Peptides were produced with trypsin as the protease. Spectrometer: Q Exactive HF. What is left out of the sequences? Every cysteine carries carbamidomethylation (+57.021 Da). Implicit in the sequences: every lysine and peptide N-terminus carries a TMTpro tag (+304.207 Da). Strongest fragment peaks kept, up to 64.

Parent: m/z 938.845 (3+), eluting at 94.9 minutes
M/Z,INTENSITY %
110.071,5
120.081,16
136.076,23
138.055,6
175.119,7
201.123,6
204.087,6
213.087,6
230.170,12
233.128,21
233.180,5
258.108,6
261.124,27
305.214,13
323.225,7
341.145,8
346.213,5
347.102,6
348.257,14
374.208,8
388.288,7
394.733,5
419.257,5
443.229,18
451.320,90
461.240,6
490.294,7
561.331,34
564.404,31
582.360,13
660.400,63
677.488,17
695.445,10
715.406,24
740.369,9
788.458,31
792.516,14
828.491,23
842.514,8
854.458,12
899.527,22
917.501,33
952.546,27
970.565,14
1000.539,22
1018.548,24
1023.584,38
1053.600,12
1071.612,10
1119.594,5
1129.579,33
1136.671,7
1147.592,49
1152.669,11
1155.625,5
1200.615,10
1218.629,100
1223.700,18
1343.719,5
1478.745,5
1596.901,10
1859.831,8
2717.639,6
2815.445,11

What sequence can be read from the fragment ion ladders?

For precursor m/z 938.845 and charge 3+: neutral mass 2813.513 Da.

y ions read from the C-terminal end; the starting point is water plus a proton (19.018):
y1 451.320: +432.302 = K(+304.21)
y2 564.404: +113.084 = L/I
y3 677.488: +113.084 = L/I
y4 792.516: +115.028 = D
y5 952.546: +160.030 = C(+57.02)
y6 1023.584: +71.038 = A
y7 1136.671: +113.087 = L/I
y8 1223.700: +87.029 = S
y ion 1596.901: +373.201 = a gap, not read here
Last y -> MH+ (whole peptide): 1217.62 = a gap, not read here

With a proton (1.007) as the starting point, the b ladder from the N-terminus reads:
b1 419.257: +418.250 = N with the terminal +304.21
b2 490.294: +71.037 = A
b3 561.331: +71.037 = A
b4 660.400: +99.069 = V
b5 788.458: +128.058 = Q
b6 917.501: +129.043 = E
b7 1018.548: +101.047 = T
b8 1147.592: +129.044 = E
b9 1218.629: +71.037 = A
b11 1478.745: +260.116 = possibly L/I + M(+15.99), or P + Y

Joining the ladders at b 1478.745 and y 1223.700: 113.08 = L/I

These steps get as far as NAAVQETEA<260.116>LSLACDLLK, leaving the gaps open. L is written for L/I.

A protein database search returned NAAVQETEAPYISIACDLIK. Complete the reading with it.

PY weighs 260.116, for the gap of 260.116.
Whole peptide: calculated 2813.513 Da, measured 2813.513.

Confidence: 99%
What each peak is:
1218.629  b9+
451.320  y1+
660.400  b4+
1147.592  b8+
1023.584  y6+
561.331  b3+
917.501  b6+
1129.579  b8-H2O+
564.404  y2+
788.458  b5+
952.546  y5+
261.124  int(PY)
1018.548  b7+
136.076  Y immonium
1000.539  b7-H2O+
233.128  int(PY-CO)
1223.700  y8+
677.488  y3+
792.516  y4+
305.214  intact tag
1596.901  y11+
1200.615  b9-H2O+
374.208  int(PYI)
1136.671  y7+
490.294  b2+
461.240  int(PYIS)
347.102  int(ACD)
258.108  int(QE)
201.123  int(IS)
419.257  b1+
1119.594  a8+
1478.745  b11+